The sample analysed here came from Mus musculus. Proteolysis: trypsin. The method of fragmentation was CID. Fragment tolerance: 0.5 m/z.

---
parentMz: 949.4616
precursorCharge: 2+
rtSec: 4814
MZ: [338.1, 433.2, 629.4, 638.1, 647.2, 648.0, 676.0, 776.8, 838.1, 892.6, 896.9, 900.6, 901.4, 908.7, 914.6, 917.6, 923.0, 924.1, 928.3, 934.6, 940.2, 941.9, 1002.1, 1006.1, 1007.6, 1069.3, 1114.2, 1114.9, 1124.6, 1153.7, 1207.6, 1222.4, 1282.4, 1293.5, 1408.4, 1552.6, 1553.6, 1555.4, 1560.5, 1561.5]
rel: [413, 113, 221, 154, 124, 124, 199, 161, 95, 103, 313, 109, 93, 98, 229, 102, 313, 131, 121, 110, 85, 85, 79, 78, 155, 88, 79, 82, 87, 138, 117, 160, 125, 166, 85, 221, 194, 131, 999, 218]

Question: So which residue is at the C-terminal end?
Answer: R, arginine.

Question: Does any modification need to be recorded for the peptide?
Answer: Yes, it is modified: a TMT 6/10/11-plex tag on the N-terminus.

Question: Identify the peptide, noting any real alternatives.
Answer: (tmt)-LFGEGYSGLEYDYR
Conf.: 0.99
Lower-ranked matches: none in contention

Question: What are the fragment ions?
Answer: y2 338.1; b4 or y11^2+ 676.0; precursor-18^2+ 940.2; y8 1002.1; b9 1153.7; y10 1222.4; b10 1282.4; y12 1408.4; y13 1555.4; b12 1560.5; b12 isotope 1561.5